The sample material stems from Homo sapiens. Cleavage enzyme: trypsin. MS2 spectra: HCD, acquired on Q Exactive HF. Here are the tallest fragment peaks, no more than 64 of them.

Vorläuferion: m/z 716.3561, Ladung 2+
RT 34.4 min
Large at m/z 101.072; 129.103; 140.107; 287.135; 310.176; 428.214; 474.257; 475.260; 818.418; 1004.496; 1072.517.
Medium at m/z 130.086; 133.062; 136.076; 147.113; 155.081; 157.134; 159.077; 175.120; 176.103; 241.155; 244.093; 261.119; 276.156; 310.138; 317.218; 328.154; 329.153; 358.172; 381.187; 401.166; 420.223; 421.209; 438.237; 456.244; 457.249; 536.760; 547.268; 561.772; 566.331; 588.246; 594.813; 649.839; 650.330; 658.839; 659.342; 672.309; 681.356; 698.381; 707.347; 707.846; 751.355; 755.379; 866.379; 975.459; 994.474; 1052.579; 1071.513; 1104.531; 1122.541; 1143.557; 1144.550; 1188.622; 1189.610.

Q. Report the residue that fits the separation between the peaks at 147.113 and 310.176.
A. Taking the difference yields 163.063, in agreement with tyrosine (Y), residue mass 163.063.

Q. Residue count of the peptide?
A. 10 residues in total.

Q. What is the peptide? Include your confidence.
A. DQK[Propionyl]WHDKQYK
Confidence in the match: 0.90

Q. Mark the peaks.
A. immonium Q at 101.07, y1-18 at 129.10, y1-17 at 130.09, immonium Y at 136.08, y1 at 147.11, b2 at 244.09, y2 at 310.18, int(HDK) at 381.19, y3-18 at 420.22, y3-17 at 421.21, b3 at 428.21, y3 at 438.24, b8^2 at 561.77, y4 at 566.33, y8^2 at 594.81, y9-18^2 at 649.84, y9-17^2 at 650.33, y9^2 at 658.84, y9^2+i at 659.34, y5 at 681.36, parent-18^2 at 707.35, parent-17^2 at 707.85, b5 at 751.36, y6 at 818.42, b6 at 866.38, b7 at 994.47, y7 at 1004.50, b8-18 at 1104.53, b8 at 1122.54, y8 at 1188.62

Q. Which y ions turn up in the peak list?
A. y1, y2, y3, y4, y5, y6, y7, y8 and y9.

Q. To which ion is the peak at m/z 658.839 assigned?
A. The peak at m/z 658.839 belongs to y9^2, i.e. the last 9 residues (QKWHDKQYK), charge 2+.

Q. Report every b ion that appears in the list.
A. b2, b3, b5, b6, b7 and b8.